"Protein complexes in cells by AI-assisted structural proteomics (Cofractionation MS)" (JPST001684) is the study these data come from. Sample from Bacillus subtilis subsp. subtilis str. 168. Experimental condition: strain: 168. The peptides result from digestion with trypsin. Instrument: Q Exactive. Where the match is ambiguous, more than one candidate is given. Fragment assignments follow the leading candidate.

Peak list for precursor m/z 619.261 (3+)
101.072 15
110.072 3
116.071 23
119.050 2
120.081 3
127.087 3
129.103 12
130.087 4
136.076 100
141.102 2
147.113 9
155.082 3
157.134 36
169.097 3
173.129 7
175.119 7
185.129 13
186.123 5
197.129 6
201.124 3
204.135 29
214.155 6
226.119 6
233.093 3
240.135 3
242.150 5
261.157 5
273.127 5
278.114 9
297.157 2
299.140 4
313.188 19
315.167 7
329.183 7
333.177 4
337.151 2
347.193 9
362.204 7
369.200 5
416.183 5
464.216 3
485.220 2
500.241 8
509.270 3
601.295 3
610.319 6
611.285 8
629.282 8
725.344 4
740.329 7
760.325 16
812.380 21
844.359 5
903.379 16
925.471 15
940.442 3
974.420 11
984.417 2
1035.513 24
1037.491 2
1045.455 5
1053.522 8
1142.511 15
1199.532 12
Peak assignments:
y1	175.119
y3	369.200
y4	500.241
y5	629.282
y6	760.325
y7	903.379
y8	974.420
y9	1045.455
y10	1142.511
y11	1199.532
b3	278.114
internal GPA	226.119
internal PAA	240.135
internal GPAA	297.157
imm(H)	110.072
imm(Y)	136.076
Assignment: GGYYSEGPAAE[Methyl]MEMGHR (90%)
Modifications: methylation on E11; Source protein: FMN-dependent NADH:quinone oxidoreductase 2 (azoR2, O32224)